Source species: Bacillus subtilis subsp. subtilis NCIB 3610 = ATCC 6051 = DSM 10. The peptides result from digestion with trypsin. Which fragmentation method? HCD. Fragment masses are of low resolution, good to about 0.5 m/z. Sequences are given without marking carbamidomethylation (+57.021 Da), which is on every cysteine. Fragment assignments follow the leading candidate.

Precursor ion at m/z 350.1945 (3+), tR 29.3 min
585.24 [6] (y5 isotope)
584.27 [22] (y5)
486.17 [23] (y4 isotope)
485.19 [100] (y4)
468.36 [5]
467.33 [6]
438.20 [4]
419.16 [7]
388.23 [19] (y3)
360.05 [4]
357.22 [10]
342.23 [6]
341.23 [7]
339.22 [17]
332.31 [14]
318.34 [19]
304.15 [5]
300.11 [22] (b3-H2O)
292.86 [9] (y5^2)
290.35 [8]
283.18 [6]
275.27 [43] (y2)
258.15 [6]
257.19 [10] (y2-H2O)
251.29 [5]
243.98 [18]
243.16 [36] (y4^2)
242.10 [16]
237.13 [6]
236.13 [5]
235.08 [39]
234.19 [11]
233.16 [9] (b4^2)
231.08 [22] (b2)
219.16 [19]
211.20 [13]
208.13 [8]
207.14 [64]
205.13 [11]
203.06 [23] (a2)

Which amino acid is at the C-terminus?
Residue: lysine (K).

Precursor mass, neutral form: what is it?
1047.562 Da; that is (m/z − 1.00728) times 3.

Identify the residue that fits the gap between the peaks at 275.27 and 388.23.
They sit 112.96 apart, and that matches leucine or isoleucine (L/I) (residue mass 113.08).

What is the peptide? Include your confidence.
DDSFVPLKK
Estimated confidence: confident, 99%

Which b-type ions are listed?
b2 and b4.

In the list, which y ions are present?
y2, y3, y4 and y5.